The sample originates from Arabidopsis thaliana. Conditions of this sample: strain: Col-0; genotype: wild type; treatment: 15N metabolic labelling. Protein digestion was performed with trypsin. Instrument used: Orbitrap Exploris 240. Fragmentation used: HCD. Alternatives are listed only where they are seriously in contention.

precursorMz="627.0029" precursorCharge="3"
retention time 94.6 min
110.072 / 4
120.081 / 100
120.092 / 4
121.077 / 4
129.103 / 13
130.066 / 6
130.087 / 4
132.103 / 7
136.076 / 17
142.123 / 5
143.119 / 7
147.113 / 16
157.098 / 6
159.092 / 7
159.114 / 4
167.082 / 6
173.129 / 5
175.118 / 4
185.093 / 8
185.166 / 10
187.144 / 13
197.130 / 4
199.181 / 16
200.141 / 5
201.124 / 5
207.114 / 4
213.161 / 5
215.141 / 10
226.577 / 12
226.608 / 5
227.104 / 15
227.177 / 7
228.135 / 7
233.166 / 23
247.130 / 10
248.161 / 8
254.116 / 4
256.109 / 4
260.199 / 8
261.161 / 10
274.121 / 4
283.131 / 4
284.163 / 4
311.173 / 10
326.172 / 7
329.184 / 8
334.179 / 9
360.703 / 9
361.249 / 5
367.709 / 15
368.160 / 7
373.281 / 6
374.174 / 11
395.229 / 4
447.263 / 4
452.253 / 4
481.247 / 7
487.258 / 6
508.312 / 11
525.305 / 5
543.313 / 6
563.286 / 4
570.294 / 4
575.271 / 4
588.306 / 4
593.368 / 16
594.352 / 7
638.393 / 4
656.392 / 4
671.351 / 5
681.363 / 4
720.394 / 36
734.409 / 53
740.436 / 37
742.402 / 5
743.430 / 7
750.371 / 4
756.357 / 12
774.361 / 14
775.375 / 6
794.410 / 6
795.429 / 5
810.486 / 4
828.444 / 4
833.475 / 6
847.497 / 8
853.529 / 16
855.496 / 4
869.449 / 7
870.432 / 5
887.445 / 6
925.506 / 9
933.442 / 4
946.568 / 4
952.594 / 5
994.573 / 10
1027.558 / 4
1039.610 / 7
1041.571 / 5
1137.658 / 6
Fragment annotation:
147.113,y1 +K
248.161,y2 +T
395.229,y3 +F
720.394,y6 +PEV
360.703,y6++
833.475,y7 +L
946.568,y8 +L
575.271,b5
933.442,b9
129.103,y1-H2O
130.087,y1-NH3
228.135,int. GVA
326.172,int. PEV
120.081,imm. F
159.092,imm. W
Candidate: WAM[+15.9949]LGVAGMLLPEVFTK
ID confidence: 70%
Competing matches: WAMLGVAGM[+15.9949]LLPEVFTK [15%]
From protein: Chlorophyll a-b binding protein 4, chloroplastic (LHCA4, P27521); Location: 102-118; Observed mass: 1877.987 Da